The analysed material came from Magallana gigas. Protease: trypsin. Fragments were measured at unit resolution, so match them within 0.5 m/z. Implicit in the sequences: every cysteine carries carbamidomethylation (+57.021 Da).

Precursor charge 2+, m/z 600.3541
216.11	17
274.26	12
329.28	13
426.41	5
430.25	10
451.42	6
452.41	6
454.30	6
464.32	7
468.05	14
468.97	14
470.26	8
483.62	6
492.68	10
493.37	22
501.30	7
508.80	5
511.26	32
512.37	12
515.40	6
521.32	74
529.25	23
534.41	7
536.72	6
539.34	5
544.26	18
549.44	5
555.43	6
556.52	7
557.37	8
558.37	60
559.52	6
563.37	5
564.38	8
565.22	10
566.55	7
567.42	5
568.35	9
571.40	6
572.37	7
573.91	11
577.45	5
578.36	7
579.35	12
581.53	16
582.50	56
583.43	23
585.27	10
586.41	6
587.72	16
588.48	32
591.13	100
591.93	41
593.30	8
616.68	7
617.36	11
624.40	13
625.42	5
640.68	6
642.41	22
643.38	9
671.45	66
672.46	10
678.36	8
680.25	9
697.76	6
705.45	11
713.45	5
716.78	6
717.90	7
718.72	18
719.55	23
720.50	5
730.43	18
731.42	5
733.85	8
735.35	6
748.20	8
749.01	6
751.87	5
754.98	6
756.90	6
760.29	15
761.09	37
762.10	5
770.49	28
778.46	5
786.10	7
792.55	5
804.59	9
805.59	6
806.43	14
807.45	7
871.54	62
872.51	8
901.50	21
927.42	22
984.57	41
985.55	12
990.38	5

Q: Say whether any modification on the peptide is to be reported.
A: Nope.

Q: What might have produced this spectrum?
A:
1) SQITVIPNTVK	99%

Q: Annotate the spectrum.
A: prec-H2O 2+ = 591.13, y(6) = 671.45, y(8) = 871.54, y(5) = 558.37, y(9) = 984.57, b(5)-H2O = 511.26, y(7) = 770.49, b(5) = 529.25, b(6) = 642.41, b(2) = 216.11, b(3) or y(3)-H2O = 329.28, b(6)-H2O = 624.40, y(9) isotope = 985.55, b(5)-H2O isotope = 512.37, b(4) = 430.25, y(6) isotope = 672.46, b(6) isotope = 643.38, y(8) isotope = 872.51, a(5) = 501.30, y(5) isotope = 559.52

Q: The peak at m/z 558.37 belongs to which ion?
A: The signal at m/z 558.37 is annotated y(5): the last 5 residues (PNTVK), charge 1+.

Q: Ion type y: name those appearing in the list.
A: y5, y6, y7, y8 and y9.

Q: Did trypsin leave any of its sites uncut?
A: No, none.

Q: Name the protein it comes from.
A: Leucine-rich repeat protein soc-2 homolog (A0A8W8NC49), residues 127 to 137; number of other genes with the same peptide: 1.